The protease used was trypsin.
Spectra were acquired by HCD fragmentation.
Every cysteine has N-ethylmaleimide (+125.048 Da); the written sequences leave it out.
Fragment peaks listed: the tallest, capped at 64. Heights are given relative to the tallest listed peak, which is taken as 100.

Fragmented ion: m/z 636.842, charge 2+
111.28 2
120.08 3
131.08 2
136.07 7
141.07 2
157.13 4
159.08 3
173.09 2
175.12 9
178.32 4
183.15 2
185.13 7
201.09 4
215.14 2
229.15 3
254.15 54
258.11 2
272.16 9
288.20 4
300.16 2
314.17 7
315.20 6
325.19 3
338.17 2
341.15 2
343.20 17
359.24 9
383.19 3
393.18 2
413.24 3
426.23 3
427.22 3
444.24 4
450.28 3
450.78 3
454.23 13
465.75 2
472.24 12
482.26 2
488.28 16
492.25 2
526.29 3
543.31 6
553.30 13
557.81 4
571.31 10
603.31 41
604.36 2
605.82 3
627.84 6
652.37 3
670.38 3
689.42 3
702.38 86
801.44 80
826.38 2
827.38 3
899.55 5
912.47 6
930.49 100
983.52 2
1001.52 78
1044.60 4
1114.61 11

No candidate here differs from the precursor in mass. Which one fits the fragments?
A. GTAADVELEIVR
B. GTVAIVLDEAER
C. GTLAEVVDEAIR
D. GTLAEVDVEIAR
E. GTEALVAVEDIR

It's C: GTLAEVVDEAIR.

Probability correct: 0.99
Interpreted peaks: 131.08 a(2); 141.07 b(2)-H2O; 157.13 LA-CO internal; 159.08 b(2); 173.09 AE-CO internal; 175.12 y(1); 185.13 LA internal; 201.09 AE internal; 215.14 TL internal; 254.15 b(3)-H2O; 272.16 b(3); 288.20 y(2); 300.16 AEV internal; 314.17 LAE internal; 315.20 a(4); 325.19 b(4)-H2O; 343.20 b(4); 359.24 y(3); 413.24 LAEV internal; 444.24 a(5); 454.23 b(5)-H2O; 465.75 y(8)²⁺; 472.24 b(5); 488.28 y(4); 543.31 a(6); 553.30 b(6)-H2O; 557.81 y(10)²⁺; 571.31 b(6); 603.31 y(5); 627.84 precursor-H2O²⁺; 652.37 b(7)-H2O; 670.38 b(7); 702.38 y(6); 801.44 y(7); 912.47 y(8)-H2O; 930.49 y(8); 983.52 y(9)-H2O; 1001.52 y(9); 1114.61 y(10)